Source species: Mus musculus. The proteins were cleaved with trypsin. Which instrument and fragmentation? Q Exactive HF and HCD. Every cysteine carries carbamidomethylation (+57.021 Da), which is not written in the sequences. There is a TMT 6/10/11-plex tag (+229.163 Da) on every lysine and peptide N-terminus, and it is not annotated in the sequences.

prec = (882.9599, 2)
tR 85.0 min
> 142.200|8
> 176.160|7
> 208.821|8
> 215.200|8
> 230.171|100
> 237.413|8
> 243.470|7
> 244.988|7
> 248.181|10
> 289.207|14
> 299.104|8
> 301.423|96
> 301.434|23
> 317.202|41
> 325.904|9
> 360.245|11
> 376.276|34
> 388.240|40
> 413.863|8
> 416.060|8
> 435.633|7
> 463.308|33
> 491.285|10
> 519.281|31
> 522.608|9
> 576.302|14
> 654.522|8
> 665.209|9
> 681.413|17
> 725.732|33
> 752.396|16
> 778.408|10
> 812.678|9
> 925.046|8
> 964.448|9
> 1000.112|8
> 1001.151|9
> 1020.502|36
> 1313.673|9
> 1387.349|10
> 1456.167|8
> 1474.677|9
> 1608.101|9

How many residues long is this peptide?
Length: 12 residues.

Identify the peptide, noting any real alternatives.
SAMGM(+15.99)FVDAFSK (near certain, 99%)

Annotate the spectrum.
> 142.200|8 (?)
> 176.160|7 (?)
> 208.821|8 (?)
> 215.200|8 (?)
> 230.171|100 (intact tag)
> 237.413|8 (?)
> 243.470|7 (?)
> 244.988|7 (?)
> 248.181|10 (?)
> 289.207|14 (a1)
> 299.104|8 (?)
> 301.423|96 (?)
> 301.434|23 (?)
> 317.202|41 (b1)
> 325.904|9 (?)
> 360.245|11 (a2)
> 376.276|34 (y1)
> 388.240|40 (b2)
> 413.863|8 (?)
> 416.060|8 (?)
> 435.633|7 (?)
> 463.308|33 (y2)
> 491.285|10 (a3)
> 519.281|31 (b3)
> 522.608|9 (?)
> 576.302|14 (b4)
> 654.522|8 (?)
> 665.209|9 (?)
> 681.413|17 (y4)
> 725.732|33 (?)
> 752.396|16 (?)
> 778.408|10 (?)
> 812.678|9 (?)
> 925.046|8 (?)
> 964.448|9 (?)
> 1000.112|8 (?)
> 1001.151|9 (?)
> 1020.502|36 (b8-64)
> 1313.673|9 (y10-64)
> 1387.349|10 (?)
> 1456.167|8 (?)
> 1474.677|9 (?)
> 1608.101|9 (?)

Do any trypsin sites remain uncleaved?
No, none.

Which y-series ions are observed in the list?
y1, y2 and y4.